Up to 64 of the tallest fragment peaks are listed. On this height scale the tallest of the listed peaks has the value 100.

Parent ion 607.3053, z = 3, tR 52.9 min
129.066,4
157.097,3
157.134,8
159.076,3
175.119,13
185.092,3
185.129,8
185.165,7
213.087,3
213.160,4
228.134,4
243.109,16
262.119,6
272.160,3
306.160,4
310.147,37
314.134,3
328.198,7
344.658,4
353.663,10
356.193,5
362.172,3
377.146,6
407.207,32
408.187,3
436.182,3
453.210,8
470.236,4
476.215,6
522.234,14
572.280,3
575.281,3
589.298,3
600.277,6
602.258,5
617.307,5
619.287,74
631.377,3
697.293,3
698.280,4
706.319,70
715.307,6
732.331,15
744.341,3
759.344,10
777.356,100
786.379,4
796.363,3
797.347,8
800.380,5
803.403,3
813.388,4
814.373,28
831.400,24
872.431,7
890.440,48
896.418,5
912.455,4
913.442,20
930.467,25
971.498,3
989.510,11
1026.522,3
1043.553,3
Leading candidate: AGNLNFDVVIASPDTMR - 99%
PTMs: none
Molecular formula: C78H126N22O26S
Calculated mass: 1818.8934 Da
Intensity explained: 93%
Bond coverage: 15 of 16
Protein match: Large ribosomal subunit protein uL1 (rplA, Q0K603)
Position in protein: 106-122
Measured neutral mass: 1818.894 Da
What each peak is:
129.066,4 (b(2))
157.097,3 (internal SP-CO)
157.134,8 (internal IA-CO)
159.076,3 (internal AS)
175.119,13 (y(1))
185.092,3 (internal SP)
185.129,8 (internal IA)
185.165,7 (internal VI-CO)
213.087,3 (internal PD)
213.160,4 (internal VI)
228.134,4 (internal NL)
243.109,16 (b(3))
262.119,6 (internal NF)
272.160,3 (internal IAS)
306.160,4 (y(2))
310.147,37 (y(5)^2)
314.134,3 (internal PDT)
328.198,7 (a(4))
344.658,4 (y(6)-H2O^2)
353.663,10 (y(6)^2)
356.193,5 (b(4))
362.172,3 (internal FDV)
377.146,6 (internal NFD)
407.207,32 (y(3))
408.187,3 (none)
436.182,3 (none)
453.210,8 (b(5)-NH3)
470.236,4 (b(5))
476.215,6 (internal NFDV)
522.234,14 (y(4))
572.280,3 (none)
575.281,3 (none)
589.298,3 (none)
600.277,6 (b(6)-NH3)
602.258,5 (y(5)-NH3)
617.307,5 (b(6))
619.287,74 (y(5))
631.377,3 (none)
697.293,3 (none)
698.280,4 (none)
706.319,70 (y(6))
715.307,6 (b(7)-NH3)
732.331,15 (b(7))
744.341,3 (none)
759.344,10 (y(7)-H2O)
777.356,100 (y(7))
786.379,4 (none)
796.363,3 (none)
797.347,8 (none)
800.380,5 (none)
803.403,3 (a(8))
813.388,4 (b(8)-H2O)
814.373,28 (b(8)-NH3)
831.400,24 (b(8))
872.431,7 (y(8)-H2O)
890.440,48 (y(8))
896.418,5 (none)
912.455,4 (b(9)-H2O)
913.442,20 (b(9)-NH3)
930.467,25 (b(9))
971.498,3 (y(9)-H2O)
989.510,11 (y(9))
1026.522,3 (b(10)-NH3)
1043.553,3 (b(10))

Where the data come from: Sample source (organism): Cupriavidus necator H16. Experimental condition: strain: H16 (DSM 428); genome: GCA_000009285.2; material: whole cells; setting: chemostat steady state; medium: minimal medium, ammonium limitation (fructose carbon source); dilution rate: 0.20 per hour. Proteins were subjected to digestion with trypsin. Fragment spectra were generated by HCD and measured on Q Exactive HF.